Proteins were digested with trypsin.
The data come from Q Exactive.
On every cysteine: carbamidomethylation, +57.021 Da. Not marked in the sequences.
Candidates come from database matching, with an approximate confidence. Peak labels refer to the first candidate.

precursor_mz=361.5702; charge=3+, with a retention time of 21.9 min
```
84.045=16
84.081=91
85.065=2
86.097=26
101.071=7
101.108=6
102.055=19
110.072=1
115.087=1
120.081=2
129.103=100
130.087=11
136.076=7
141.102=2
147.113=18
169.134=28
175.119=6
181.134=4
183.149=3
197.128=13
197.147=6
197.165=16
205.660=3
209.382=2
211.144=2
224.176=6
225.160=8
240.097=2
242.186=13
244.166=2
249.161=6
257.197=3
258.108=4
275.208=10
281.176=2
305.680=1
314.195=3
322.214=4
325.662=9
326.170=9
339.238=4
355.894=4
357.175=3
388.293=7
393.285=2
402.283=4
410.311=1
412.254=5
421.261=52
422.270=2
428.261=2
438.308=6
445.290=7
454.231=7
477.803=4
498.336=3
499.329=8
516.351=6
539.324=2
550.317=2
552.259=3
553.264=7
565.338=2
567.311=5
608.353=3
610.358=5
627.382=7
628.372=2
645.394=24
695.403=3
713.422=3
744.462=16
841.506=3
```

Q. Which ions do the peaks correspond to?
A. y1 at 147.113, y2 at 275.208, y3 at 388.293, y4 at 516.351, y5 at 645.394, y6 at 744.462, y7^2 at 421.261, y7^3 at 281.176, y8^2 at 477.803, b2 at 242.186, b3 at 339.238, b4 at 438.308, b6 at 695.403, y1-18 at 129.103, y1-17 at 130.087, y2-18 at 257.197, y4-17 at 499.329, y5-18 at 627.382, y5-17 at 628.372, y5-18^2 at 314.195, y7-18^2 at 412.254, b2-18 at 224.176, b2-17 at 225.160, b3-17 at 322.214, b4-17^2 at 211.144, a1 at 101.108, a4 at 410.311, precursor-17^3 at 355.894, int. PVE at 326.170, int. VEQ at 357.175, int. PVEQ at 454.231, int. PVEQL at 567.311, imm(E-18) at 84.045, imm(K-17) at 84.081, imm(L/I) at 86.097, imm(Q) at 101.071, imm(E) at 102.055

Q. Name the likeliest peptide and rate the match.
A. KLPVEQLKK
Estimated probability: 99%